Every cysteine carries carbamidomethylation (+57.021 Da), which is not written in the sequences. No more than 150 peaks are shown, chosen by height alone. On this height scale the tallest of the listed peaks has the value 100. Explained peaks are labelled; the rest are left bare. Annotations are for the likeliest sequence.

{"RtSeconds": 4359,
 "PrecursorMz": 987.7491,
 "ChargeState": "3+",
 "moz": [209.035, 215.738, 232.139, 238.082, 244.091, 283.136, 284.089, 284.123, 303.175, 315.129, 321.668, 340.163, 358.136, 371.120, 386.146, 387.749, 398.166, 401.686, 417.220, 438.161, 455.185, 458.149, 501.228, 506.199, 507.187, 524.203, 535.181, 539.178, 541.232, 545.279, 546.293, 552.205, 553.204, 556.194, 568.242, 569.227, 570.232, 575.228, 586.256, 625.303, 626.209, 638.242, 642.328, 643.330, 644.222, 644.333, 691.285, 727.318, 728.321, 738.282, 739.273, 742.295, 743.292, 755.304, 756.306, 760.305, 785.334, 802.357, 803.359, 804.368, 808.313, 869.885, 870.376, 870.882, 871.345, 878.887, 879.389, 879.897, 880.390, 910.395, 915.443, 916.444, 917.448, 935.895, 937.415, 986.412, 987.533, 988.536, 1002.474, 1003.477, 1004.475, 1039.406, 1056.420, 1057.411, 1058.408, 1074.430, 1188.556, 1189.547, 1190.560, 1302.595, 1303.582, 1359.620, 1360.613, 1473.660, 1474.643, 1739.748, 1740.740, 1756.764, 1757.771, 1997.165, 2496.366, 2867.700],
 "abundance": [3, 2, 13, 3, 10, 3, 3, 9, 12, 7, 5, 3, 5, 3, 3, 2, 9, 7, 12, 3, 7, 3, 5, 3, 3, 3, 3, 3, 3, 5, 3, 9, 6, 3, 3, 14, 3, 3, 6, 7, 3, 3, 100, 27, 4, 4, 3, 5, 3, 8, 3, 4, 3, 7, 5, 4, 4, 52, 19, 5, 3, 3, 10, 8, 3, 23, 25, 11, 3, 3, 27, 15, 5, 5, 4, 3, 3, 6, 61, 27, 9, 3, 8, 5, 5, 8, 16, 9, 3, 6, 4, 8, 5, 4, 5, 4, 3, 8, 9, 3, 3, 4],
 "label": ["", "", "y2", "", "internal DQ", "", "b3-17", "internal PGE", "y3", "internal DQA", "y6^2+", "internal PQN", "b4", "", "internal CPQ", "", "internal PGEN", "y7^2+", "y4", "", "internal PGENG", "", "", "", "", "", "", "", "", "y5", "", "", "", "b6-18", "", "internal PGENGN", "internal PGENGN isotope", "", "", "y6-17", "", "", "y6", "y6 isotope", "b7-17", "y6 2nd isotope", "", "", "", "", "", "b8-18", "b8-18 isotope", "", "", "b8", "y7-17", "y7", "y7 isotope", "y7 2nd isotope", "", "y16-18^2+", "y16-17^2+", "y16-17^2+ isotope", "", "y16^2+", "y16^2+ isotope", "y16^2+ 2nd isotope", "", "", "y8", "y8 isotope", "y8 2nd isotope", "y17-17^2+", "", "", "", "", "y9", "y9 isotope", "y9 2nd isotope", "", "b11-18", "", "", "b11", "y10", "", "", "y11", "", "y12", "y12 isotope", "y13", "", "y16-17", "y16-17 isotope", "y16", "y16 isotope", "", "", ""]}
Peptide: NADGSESVDQAMPGENGNWSLCPQNAGR, probability 0.99
Modifications: only the fixed ones | Error: -5.4 ppm | Explained intensity: 78% | Cleavages seen: 16 of 27 | Measured neutral mass: 2960.225 Da | Residues the ladder does not order: N1-G4, S5-V8, D9-A11, P13-E15, G27-R28

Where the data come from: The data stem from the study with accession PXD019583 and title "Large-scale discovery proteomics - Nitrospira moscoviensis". The material is from Nitrospira moscoviensis. Recorded for this sample: run type: fraction series; strain: M-1; genome: NZ_CP011801.1; material: cells; medium: NOB mineral salts medium with nitrite; setting: membrane bioreactor, steady state; extract: soluble protein fraction, high pH reversed-phase fractionated; fraction: high pH fraction 4. Digestion was done with trypsin. The instrument used was Q Exactive.